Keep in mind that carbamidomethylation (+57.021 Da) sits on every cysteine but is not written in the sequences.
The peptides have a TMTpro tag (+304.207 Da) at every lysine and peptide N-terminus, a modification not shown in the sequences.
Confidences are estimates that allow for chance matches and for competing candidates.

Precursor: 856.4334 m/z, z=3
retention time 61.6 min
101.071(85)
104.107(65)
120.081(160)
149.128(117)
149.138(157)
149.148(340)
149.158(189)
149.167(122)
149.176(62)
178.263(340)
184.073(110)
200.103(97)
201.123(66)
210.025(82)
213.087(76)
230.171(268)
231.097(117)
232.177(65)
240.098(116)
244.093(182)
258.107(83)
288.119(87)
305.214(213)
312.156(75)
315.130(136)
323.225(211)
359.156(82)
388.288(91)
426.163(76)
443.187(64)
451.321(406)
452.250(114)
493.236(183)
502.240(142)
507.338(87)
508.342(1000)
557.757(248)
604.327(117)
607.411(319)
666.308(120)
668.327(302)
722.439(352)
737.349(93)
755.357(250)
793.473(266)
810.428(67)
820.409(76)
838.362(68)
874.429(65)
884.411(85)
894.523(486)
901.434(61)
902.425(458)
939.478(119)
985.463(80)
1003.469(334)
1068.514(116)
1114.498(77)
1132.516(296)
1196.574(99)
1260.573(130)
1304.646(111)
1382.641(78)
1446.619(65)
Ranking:
- M[+15.9949]TDSFTEQADQVTADVGK (prob. 0.99)
Calculated mass: 2566.2718 Da | Precursor mass error: +2.6 ppm | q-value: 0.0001 | Protein: Dihydropteridine reductase (Qdpr, Q8BVI4) | Position in protein: 53-70
Fragment ions: {"imm. Q": 101.071, "imm. F": 120.081, "int. QA": 200.103, "int. VT": 201.123, "int. TE-H2O": 213.087, "int. TE": 231.097, "int. EQ-H2O": 240.098, "int. DQ": 244.093, "int. EQ": 258.107, "int. TAD": 288.119, "intact tag": 305.214, "int. QAD": 315.130, "int. TEQ": 359.156, "int. QADQ": 443.187, "y1": 451.321, "b1": 452.250, "y2": 508.342, "b3-CH4SO": 604.327, "y3": 607.411, "b3": 668.327, "y4": 722.439, "b4-H2O": 737.349, "b4": 755.357, "y5": 793.473, "a5": 874.429, "b5-H2O": 884.411, "y6": 894.523, "b5": 902.425, "b6-CH4SO": 939.478, "b6-H2O": 985.463, "b6": 1003.469, "b7-CH4SO": 1068.514, "b7-H2O": 1114.498, "b7": 1132.516, "b8-CH4SO": 1196.574, "b8": 1260.573, "b10-CH4SO": 1382.641}

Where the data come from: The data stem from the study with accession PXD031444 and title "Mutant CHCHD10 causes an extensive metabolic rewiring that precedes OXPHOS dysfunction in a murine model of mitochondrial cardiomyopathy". The sample was sourced from Mus musculus. Recorded for this sample: material: heart. Digested with trypsin. Peptides were fragmented with HCD and the spectra were recorded on Orbitrap Fusion Lumos.